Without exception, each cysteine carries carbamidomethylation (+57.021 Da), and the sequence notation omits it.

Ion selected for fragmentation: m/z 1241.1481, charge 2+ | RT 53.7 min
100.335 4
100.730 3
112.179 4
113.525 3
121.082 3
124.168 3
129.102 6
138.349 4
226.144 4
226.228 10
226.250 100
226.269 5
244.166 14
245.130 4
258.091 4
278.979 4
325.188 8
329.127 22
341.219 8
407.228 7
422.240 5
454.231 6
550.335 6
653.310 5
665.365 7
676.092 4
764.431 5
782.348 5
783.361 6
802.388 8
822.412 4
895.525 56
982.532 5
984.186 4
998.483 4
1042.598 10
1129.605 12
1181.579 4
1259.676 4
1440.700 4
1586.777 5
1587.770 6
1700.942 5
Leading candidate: CPAPNLEGGPSVFIFPPNIKDVL
How sure: 90%
Molecular formula: C115H177N27O32S; Monoisotopic mass: 2480.2774 Da; Explained intensity: 37%; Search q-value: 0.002; Measured neutral mass: 2480.282 Da; Termini: one end was not made by the enzyme
Annotation: 895.53 is y8; 329.13 is b3; 1042.60 is y9; 325.19 is internal PNL; 665.37 is internal PPNIKD; 550.34 is internal PPNIK; 454.23 is internal PNLE; 1587.77 is b15 iso1; 782.35 is b7; 653.31 is b6; 422.24 is internal PPNI; 1586.78 is b15; 258.09 is b2

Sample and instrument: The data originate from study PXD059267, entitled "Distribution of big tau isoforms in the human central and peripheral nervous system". In terms of species, the sample is from Homo sapiens. Sample details: material: spinal cord. Enzyme used for proteolysis: trypsin. Spectra were recorded on Orbitrap Exploris 480 using HCD fragmentation.